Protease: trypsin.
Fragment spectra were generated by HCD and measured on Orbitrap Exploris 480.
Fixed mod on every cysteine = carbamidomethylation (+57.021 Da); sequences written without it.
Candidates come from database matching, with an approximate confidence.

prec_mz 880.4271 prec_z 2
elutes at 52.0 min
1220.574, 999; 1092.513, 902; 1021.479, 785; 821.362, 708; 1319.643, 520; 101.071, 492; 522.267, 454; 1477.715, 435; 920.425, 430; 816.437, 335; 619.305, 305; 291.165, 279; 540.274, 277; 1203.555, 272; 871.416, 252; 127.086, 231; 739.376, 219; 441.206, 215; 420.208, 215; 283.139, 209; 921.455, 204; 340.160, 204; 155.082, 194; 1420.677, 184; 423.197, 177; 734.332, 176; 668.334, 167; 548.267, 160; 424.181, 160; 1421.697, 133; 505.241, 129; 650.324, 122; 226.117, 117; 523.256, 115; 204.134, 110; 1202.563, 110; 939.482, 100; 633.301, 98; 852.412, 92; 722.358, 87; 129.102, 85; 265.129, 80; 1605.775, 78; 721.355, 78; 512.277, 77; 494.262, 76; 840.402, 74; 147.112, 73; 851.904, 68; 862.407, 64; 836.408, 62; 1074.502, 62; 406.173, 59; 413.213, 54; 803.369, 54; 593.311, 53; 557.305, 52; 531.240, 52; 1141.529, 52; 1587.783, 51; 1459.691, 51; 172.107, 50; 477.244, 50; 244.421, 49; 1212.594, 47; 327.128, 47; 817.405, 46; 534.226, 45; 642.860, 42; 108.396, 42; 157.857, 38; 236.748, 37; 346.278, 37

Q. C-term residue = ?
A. K (lysine).

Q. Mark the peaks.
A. y1 +K (147.11) | y2 +G (204.13) | y3 +S (291.17) | y4 +E (420.21) | y5 +Q (548.27) | y6 +A (619.31) | y7 +D (734.33) | y8 +S (821.36) | y9 +V (920.43) | y10 +T (1021.48) | y11 +A (1092.51) | y12 +Q (1220.57) | y13 +V (1319.64) | y14 +T (1420.68) | y15 +G (1477.72) | y16 +Q (1605.78) | y17^2 +P (851.90) | b2 +GP (155.08) | b3 +Q (283.14) | b4 +G (340.16) | b5 +T (441.21) | b6 +V (540.27) | b7 +Q (668.33) | b8 +A (739.38) | b10 +TV (939.48) | b12 +SD (1141.53) | b13 +A (1212.59) | y1-18 (129.10) | y5-17 (531.24) | y11-18 (1074.50) | y12-18 (1202.56) | y12-17 (1203.56) | y15-18 (1459.69) | y16-18 (1587.78) | b3-18 (265.13) | b5-18 (423.20) | b5-17 (424.18) | b6-18 (522.27) | b6-17 (523.26) | b7-18 (650.32) | b8-18 (721.36) | b8-17 (722.36) | a2 (127.09) | a5 (413.21) | a6 (512.28) | prec-18^2 (871.42) | int(PQ) (226.12) | immonium Q (101.07) | y17^2 iso1 (852.41)

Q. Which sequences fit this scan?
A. GPQGTVQATVSDAQESGK - 99%

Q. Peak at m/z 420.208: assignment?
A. The m/z 420.208 peak is y4, meaning the last 4 residues (ESGK), charge 1+.

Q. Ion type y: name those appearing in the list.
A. y1, y2, y3, y4, y5, y6, y7, y8, y9, y10, y11, y12, y13, y14, y15, y16 and y17.